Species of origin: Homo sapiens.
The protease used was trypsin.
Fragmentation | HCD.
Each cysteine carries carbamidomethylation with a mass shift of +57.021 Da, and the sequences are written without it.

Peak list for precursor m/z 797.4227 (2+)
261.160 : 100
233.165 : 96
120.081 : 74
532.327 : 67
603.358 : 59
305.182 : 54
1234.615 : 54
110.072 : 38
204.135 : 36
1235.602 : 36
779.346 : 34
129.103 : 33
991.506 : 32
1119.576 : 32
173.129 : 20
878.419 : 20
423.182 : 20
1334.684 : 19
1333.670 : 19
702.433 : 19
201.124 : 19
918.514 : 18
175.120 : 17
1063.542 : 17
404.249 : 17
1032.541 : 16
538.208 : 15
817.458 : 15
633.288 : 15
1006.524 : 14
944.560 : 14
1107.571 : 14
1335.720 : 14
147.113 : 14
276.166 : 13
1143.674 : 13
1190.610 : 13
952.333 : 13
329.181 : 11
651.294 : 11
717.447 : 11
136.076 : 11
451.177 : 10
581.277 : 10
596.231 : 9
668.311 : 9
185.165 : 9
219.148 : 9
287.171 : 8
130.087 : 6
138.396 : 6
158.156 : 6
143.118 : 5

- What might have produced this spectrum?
  1) IFVN[+0.9840]SNTDVAPFLR, very likely

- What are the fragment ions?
  175.120: y1+; 532.327: y4+; 603.358: y5+; 702.433: y6+; 817.458: y7+; 918.514: y8+; 1032.541: y9+; 1119.576: y10+; 1234.615: y11+; 1333.670: y12+; 261.160: b2+; 233.165: a2+; 120.081: Imm-F; 1334.684: y12+ iso1

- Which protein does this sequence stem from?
  Probable ATP-dependent RNA helicase DDX27 (DDX27, Q96GQ7), residues 392 to 405.